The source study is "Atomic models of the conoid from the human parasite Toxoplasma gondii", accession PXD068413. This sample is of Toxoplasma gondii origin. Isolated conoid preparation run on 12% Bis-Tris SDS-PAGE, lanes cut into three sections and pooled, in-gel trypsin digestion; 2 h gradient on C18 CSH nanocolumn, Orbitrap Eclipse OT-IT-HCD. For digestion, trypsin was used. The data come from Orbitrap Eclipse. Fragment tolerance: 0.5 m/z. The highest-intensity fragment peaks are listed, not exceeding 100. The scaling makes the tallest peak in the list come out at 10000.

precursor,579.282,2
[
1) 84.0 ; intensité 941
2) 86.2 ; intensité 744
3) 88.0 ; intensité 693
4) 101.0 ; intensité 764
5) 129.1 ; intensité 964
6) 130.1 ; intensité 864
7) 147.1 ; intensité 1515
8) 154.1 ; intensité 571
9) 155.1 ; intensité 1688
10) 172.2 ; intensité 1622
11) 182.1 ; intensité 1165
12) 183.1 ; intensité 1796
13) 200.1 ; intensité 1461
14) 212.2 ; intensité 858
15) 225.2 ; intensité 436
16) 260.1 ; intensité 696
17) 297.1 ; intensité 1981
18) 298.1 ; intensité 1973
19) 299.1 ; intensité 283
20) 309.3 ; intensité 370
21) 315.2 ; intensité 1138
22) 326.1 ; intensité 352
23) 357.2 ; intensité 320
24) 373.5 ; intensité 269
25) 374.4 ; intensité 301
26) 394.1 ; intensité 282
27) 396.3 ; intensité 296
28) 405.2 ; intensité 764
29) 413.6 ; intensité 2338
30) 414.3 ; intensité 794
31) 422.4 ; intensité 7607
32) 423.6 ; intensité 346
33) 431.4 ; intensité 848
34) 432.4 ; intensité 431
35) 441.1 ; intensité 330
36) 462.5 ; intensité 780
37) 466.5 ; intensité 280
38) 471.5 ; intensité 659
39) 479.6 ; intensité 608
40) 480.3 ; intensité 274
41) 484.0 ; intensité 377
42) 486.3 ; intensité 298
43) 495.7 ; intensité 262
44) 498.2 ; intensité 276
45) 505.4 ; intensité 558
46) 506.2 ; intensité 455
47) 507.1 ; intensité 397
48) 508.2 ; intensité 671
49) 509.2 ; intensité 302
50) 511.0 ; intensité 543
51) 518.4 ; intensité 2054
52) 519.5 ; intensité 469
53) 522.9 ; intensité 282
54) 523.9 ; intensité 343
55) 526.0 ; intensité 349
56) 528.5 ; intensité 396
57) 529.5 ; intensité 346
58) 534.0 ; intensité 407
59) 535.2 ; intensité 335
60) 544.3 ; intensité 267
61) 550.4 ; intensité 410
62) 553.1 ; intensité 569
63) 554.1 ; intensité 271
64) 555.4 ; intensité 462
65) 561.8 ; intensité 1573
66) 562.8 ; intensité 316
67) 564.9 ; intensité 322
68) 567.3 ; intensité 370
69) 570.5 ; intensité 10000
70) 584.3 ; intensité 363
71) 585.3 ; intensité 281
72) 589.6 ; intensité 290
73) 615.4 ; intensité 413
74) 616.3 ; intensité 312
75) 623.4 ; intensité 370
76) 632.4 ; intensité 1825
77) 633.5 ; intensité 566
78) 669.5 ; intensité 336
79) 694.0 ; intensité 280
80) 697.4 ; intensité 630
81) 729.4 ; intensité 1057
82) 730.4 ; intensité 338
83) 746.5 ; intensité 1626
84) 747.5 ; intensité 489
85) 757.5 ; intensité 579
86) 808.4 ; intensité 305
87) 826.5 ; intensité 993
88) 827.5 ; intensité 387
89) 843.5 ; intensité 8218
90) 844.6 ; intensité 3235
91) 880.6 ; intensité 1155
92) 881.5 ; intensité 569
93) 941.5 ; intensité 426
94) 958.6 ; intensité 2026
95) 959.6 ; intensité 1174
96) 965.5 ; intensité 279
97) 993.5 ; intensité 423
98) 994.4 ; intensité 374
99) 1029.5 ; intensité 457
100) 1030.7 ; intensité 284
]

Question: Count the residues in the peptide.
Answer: Its length is 11 residues.

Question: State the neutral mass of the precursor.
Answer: M = (m/z − 1.00728) × 2 = 1156.549 Da.

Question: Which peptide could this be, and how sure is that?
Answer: QADPNNSGNIK (99%)

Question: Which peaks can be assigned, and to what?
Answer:
m/z 147.1: y1
m/z 374.4: y3
m/z 431.4: y4
m/z 518.4: y5
m/z 632.4: y6
m/z 746.5: y7
m/z 843.5: y8
m/z 422.4: y8(2+)
m/z 958.6: y9
m/z 1029.5: y10
m/z 200.1: b2
m/z 315.2: b3
m/z 414.3: y4-NH3
m/z 615.4: y6-NH3
m/z 729.4: y7-NH3
m/z 826.5: y8-NH3
m/z 941.5: y9-NH3
m/z 182.1: b2-H2O
m/z 183.1: b2-NH3
m/z 297.1: b3-H2O
m/z 623.4: b6-NH3
m/z 993.5: b10-H2O
m/z 172.2: a2
m/z 570.5: parent-H2O(2+)
m/z 86.2: imm. L/I
m/z 519.5: y5 M+1
m/z 633.5: y6 M+1
m/z 730.4: y7-NH3 M+1
m/z 747.5: y7 M+1
m/z 827.5: y8-NH3 M+1
m/z 844.6: y8 M+1
m/z 959.6: y9 M+1
m/z 1030.7: y10 M+1